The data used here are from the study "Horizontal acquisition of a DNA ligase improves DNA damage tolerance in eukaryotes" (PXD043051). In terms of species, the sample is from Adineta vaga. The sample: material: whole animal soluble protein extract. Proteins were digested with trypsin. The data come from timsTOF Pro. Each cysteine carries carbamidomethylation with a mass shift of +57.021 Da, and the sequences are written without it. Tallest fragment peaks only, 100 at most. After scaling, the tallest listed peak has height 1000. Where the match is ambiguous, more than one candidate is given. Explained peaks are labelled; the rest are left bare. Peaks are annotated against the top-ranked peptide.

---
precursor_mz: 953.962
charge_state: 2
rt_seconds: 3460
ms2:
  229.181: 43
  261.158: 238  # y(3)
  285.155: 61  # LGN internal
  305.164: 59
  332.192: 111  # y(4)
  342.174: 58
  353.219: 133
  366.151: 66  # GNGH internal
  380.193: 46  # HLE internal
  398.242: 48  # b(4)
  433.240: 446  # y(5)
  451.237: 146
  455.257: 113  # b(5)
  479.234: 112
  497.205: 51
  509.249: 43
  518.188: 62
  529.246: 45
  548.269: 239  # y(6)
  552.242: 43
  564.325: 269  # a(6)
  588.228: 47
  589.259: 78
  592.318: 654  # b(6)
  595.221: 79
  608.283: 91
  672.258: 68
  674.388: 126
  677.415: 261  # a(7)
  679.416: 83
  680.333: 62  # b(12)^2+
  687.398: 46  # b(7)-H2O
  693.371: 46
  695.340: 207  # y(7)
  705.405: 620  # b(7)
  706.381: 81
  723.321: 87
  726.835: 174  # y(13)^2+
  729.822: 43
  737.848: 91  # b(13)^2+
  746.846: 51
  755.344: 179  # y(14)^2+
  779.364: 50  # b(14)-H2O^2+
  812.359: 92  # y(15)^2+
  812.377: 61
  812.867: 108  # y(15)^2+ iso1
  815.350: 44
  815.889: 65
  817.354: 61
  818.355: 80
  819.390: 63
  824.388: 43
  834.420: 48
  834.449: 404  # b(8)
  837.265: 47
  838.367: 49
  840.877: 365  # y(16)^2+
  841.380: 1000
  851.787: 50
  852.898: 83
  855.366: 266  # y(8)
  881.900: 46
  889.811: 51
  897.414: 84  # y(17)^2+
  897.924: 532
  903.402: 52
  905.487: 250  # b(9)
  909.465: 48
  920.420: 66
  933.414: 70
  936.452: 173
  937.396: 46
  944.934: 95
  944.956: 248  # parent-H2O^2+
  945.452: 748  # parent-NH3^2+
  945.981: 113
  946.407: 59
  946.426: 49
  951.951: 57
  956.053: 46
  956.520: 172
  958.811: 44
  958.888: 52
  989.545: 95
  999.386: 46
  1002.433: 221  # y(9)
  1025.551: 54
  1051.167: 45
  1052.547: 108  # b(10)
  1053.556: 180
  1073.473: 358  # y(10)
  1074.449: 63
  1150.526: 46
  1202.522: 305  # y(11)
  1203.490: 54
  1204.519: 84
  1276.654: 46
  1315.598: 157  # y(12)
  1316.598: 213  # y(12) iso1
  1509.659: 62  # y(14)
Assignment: ILGNGHLEAFCFDTAGGK
ID confidence: 0.99
Theoretical neutral mass: 1905.9043 Da; Intensity explained: 58%; Cleavages seen: 15 of 17; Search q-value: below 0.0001; Stretches of unproven order: G16-K18